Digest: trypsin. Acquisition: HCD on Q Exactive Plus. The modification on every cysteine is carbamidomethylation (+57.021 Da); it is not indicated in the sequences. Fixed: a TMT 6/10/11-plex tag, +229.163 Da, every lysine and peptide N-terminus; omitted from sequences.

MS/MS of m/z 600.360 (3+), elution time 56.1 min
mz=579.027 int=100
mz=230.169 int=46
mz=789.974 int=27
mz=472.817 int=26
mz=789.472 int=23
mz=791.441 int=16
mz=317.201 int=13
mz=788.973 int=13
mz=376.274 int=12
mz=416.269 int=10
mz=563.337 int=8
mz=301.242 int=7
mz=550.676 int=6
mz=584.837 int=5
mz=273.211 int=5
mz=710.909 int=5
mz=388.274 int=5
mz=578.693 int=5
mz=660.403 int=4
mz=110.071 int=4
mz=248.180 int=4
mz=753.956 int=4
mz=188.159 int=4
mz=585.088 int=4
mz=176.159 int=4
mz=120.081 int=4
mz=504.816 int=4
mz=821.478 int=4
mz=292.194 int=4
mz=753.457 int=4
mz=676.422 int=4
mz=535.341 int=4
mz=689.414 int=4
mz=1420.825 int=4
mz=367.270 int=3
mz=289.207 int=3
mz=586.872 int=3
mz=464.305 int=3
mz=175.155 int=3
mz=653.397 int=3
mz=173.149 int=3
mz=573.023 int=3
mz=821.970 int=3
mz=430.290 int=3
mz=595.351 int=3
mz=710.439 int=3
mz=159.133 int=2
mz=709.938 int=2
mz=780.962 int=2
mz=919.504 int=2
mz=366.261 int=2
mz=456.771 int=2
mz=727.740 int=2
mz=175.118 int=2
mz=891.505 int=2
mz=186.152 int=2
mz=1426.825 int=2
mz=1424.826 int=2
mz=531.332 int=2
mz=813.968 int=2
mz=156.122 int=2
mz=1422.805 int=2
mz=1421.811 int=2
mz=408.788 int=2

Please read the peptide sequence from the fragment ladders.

The precursor has m/z 600.360 and charge 3+, which gives a neutral mass of 1798.058 Da.

b ions in order from the N-terminus, measured from a proton (1.007):
b1 317.201: +316.194 = S with the terminal +229.16
b2 416.269: +99.068 = V
b3 563.337: +147.068 = F
b4 676.422: +113.085 = L/I
b5 791.441: +115.019 = D
b6 919.504: +128.063 = Q
Subtracting water and the last b ion from MH+: 861.55 = an unassigned stretch

What the steps support is SVFLDQ[861.55 Da]; they leave the rest open. Each L may be isoleucine.

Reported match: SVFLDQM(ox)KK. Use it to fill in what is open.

M(ox)K(tmt)K(tmt) weighs 861.551, for the gap of 861.55.
Total: 1798.063 Da calculated, 1798.058 Da from the precursor.

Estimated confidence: confident
Ions assigned:
376.274  y1
367.270  y2++
504.816  y4++
317.201  b1
416.269  b2
563.337  b3
676.422  b4
791.441  b5
919.504  b6
472.817  y4-CH4SO++
289.207  a1
388.274  a2
535.341  a3
891.505  a6
579.027  precursor-CH4SO+++
120.081  immonium F
230.169  intact tag